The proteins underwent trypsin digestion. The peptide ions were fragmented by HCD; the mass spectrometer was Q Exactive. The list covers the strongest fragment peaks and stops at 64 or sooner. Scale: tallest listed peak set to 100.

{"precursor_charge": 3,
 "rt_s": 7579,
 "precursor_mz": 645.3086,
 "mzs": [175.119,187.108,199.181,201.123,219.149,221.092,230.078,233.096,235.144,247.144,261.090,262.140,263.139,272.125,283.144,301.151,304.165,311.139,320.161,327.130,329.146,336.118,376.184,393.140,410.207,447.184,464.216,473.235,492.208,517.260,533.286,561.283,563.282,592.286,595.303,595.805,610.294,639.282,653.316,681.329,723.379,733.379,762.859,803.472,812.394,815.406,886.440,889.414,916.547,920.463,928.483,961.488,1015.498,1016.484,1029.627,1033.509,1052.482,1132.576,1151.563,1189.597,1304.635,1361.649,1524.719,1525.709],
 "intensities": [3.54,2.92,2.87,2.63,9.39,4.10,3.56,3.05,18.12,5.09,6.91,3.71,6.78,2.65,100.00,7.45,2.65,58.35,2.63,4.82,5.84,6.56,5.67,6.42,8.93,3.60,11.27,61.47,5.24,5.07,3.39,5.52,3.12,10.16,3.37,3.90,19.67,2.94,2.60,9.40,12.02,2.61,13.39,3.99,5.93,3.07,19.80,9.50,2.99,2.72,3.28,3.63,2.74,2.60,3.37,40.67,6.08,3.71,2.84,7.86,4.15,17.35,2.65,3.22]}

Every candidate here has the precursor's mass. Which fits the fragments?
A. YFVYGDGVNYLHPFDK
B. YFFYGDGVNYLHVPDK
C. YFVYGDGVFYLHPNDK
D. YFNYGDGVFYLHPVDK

C, sequence YFVYGDGVFYLHPNDK.

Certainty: firm
What each peak is: 262.140 y2 +DK, 376.184 y3 +N, 473.235 y4 +P, 610.294 y5 +H, 723.379 y6 +L, 886.440 y7 +Y, 1033.509 y8 +F, 517.260 y8^2, 1132.576 y9 +V, 1189.597 y10 +G, 595.303 y10^2, 1304.635 y11 +D, 1361.649 y12 +G, 681.329 y12^2, 1524.719 y13 +Y, 762.859 y13^2, 812.394 y14^2 +V, 311.139 b2 +YF, 410.207 b3 +V, 592.286 y5-H2O, 1015.498 y8-H2O, 1016.484 y8-NH3, 283.144 a2, 219.149 int(FV-CO), 221.092 int(YG), 230.078 int(ND), 235.144 int(VY-CO), 247.144 int(FV), 263.139 int(VY), 272.125 int(DGV), 304.165 int(GVF), 320.161 int(VYG), 327.130 int(PND), 329.146 int(GDGV), 336.118 int(YGD), 393.140 int(YGDG), 561.283 int(FYLH), 595.805 y10^2 isotope, 1525.709 y13 isotope